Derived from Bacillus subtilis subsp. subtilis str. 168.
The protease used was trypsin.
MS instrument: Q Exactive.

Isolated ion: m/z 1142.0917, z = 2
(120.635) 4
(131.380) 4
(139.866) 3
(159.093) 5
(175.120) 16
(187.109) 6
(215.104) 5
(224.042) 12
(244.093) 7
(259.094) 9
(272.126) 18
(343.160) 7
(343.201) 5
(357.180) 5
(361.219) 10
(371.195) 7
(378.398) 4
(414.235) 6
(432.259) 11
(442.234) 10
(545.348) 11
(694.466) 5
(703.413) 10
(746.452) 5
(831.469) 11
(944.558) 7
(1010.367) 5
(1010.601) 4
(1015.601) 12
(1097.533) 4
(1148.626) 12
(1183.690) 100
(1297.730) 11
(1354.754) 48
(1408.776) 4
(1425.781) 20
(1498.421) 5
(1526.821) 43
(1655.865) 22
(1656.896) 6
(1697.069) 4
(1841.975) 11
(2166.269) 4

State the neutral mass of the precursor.
Taking the proton mass 1.00728 off the m/z and then multiplying by 2 gives 2282.169 Da.

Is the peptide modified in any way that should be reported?
Nope.

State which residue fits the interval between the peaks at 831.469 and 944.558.
Gap: 113.089 | Match: leucine or isoleucine (L/I) | Residue mass: 113.084

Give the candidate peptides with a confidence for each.
GVDVAWETAGNPAALQSALASVR
Confidence in the match: very high, 99%
Alternatives: none close

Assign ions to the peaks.
imm(W) (159.093) | y1 (175.120) | int(SV) (187.109) | int(VD) (215.104) | b3 (272.126) | a4 (343.201) | y3 (361.219) | b4 (371.195) | a5 (414.235) | y4 (432.259) | b5 (442.234) | y5 (545.348) | y7 (703.413) | y8 (831.469) | y9 (944.558) | y10 (1015.601) | y12 (1183.690) | y13 (1297.730) | y14 (1354.754) | y15-17 (1408.776) | y15 (1425.781) | y16 (1526.821) | y17 (1655.865) | y18 (1841.975)